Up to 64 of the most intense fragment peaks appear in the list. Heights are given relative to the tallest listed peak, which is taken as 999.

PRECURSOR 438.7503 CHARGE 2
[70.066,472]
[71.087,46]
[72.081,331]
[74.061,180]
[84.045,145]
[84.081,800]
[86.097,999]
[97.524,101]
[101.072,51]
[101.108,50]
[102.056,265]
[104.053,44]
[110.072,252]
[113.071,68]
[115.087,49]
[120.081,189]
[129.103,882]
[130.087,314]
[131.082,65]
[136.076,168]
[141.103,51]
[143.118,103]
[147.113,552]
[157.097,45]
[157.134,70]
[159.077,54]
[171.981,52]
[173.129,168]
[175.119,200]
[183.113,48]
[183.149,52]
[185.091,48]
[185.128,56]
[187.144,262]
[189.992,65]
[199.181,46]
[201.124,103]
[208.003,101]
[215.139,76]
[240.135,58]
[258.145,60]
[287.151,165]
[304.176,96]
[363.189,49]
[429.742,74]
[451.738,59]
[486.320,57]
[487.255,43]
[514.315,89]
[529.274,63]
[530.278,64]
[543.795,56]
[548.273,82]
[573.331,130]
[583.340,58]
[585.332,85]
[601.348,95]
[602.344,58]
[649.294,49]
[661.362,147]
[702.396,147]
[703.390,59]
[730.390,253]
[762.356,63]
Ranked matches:
1) FRPLSEK (0.75)
2) anything else (0.25)
Assigned peaks: immonium L/I 86.10, y1-H2O+ 129.10, immonium K-NH3 84.08, y1+ 147.11, immonium P 70.07, y1-NH3+ 130.09, immonium E 102.06, b6+ 730.39, immonium F 120.08, b2-NH3+ 287.15, a6+ 702.40, immonium E-H2O 84.05, y5+ 573.33, b2+ 304.18, b5+ 601.35, b4+ 514.32, precursor-H2O++ 429.74, y2-H2O+ 258.15, b5-H2O+ 583.34, a4+ 486.32, immonium K 101.11, y3+ 363.19

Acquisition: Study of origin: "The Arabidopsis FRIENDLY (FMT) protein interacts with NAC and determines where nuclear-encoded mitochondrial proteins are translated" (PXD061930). The biological source of the sample is Arabidopsis thaliana. Recorded for this sample: material: seedlings; time: 8 days growth, 6 h biotin labelling; medium: liquid medium; extract: streptavidin-purified biotinylated proteins, on-bead trypsin digest. The protein sample was treated with trypsin for digestion. Run on Q Exactive Plus.